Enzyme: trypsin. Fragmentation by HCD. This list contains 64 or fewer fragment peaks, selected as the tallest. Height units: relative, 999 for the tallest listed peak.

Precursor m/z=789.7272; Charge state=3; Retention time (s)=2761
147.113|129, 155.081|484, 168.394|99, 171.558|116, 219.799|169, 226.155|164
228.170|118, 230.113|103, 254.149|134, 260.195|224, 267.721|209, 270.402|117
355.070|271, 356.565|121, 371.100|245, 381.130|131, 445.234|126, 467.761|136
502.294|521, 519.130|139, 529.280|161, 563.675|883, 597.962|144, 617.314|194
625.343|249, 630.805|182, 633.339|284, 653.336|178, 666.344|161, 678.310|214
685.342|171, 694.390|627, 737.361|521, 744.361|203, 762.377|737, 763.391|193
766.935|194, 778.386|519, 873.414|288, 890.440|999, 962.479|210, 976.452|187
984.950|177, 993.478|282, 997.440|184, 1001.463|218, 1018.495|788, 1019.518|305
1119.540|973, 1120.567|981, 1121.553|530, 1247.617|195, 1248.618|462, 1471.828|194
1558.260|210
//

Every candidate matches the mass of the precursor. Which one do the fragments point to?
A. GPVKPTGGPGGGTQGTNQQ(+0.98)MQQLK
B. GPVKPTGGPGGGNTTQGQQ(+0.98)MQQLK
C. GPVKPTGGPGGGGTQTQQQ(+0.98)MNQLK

C fits best. b and y ion matches: 9 for A, 6 for B and 16 for C.

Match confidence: firm
Annotation:
890.440	y7
1120.567	b14
1119.540	y9
1018.495	y8
762.377	y6
694.390	b8
502.294	y4
155.081	b2
1248.618	b15
1019.518	b13
873.414	y7-NH3
633.339	y5
993.478	y20^2
260.195	y2
1001.463	y8-NH3
1247.617	y10
984.950	y20-NH3^2
226.155	a3
666.344	b16-H2O^2
254.149	b3
147.113	y1
228.170	int VK
230.113	int TQ